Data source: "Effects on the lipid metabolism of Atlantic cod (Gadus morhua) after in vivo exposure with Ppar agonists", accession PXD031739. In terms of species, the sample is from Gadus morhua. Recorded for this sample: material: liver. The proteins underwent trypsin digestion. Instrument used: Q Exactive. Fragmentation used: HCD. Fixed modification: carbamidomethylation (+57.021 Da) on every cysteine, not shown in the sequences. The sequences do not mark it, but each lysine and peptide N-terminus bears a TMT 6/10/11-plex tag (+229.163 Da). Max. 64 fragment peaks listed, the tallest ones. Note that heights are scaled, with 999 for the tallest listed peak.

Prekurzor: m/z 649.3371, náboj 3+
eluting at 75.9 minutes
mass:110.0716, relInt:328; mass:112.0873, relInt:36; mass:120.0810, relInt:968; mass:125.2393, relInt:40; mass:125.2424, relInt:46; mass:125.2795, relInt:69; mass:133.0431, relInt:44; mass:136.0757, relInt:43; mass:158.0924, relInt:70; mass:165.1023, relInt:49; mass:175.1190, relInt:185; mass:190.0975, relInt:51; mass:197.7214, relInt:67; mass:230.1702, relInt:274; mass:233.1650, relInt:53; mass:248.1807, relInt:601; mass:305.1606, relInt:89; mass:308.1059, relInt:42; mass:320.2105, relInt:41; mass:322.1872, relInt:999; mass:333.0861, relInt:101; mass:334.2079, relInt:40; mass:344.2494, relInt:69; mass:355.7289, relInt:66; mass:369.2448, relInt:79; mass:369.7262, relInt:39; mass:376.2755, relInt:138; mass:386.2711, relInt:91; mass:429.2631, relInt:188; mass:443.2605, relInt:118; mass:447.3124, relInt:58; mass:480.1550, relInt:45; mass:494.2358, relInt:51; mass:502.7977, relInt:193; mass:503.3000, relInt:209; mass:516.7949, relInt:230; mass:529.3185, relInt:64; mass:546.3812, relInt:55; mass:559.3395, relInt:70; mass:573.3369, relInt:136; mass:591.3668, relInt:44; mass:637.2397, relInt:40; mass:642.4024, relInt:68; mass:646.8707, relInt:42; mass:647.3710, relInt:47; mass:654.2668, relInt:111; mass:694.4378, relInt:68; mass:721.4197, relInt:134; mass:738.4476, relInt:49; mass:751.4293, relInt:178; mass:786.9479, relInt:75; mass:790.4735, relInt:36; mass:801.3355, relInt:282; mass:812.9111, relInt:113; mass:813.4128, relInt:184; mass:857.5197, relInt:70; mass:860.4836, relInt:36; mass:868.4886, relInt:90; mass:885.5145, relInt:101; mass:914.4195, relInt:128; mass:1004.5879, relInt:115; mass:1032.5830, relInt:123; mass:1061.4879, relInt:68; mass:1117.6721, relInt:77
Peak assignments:
- y1, 175.1190
- y2, 322.1872
- y4, 494.2358
- y5, 654.2668
- y6, 801.3355
- y7, 914.4195
- y8, 1061.4879
- b1, 386.2711
- b4^2, 334.2079
- b5, 738.4476
- b5^2, 369.7262
- b6, 885.5145
- b6^2, 443.2605
- b7, 1032.5830
- b7^2, 516.7949
- b8^2, 573.3369
- b9^2, 646.8707
- b12^2, 812.9111
- y1-NH3, 158.0924
- y2-NH3, 305.1606
- y5-NH3, 637.2397
- b5-NH3, 721.4197
- b6-NH3, 868.4886
- a6, 857.5197
- a7, 1004.5879
- internal FC, 308.1059
- internal CGD, 333.0861
- internal FCGD, 480.1550
- imm. R-NH3, 112.0873
- imm. F, 120.0810
- imm. C(cam), 133.0431
- cleaved tag, 230.1702
- b9^2+i, 647.3710
- b12^2+i, 813.4128
Match: RPPSAFFIFCGDFR
Reliability: near certain, 99%
Precursor error: +1.2 ppm; Cleavages seen: 10 of 13; From protein: High mobility group box 1 (A0A8C5FTZ2); Position in protein: 133-146; Taxon: Gadus morhua; Neutral mass: 1944.989 Da